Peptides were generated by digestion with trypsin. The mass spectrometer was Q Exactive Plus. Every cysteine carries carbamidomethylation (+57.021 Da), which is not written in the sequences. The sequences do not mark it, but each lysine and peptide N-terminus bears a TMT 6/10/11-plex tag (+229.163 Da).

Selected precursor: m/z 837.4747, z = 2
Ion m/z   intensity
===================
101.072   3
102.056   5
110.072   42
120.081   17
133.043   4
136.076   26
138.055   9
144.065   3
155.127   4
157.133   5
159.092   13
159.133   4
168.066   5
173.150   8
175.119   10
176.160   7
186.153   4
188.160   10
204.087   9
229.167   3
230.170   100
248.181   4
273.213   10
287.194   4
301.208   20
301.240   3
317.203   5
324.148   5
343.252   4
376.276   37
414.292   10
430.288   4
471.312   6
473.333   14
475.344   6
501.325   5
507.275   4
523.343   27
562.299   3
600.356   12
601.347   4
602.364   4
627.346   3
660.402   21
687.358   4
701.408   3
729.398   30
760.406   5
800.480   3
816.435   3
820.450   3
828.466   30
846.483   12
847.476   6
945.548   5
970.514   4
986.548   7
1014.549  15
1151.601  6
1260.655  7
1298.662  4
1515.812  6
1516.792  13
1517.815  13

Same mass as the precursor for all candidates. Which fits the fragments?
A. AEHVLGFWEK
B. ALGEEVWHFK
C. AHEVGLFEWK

Best fit: B
Count the b and y ions that match: 3 for A, 15 for B and 3 for C.

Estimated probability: 99%
Peak assignments:
* 102.056 = imm. E
* 110.072 = imm. H
* 120.081 = imm. F
* 159.092 = imm. W
* 230.170 = tag ion
* 273.213 = a1
* 301.208 = b1
* 376.276 = y1
* 414.292 = b2
* 471.312 = b3
* 523.343 = y2
* 600.356 = b4
* 660.402 = y3
* 729.398 = b5
* 828.466 = b6
* 846.483 = y4
* 945.548 = y5
* 986.548 = a7
* 1014.549 = b7
* 1151.601 = b8
* 1260.655 = y8
* 1298.662 = b9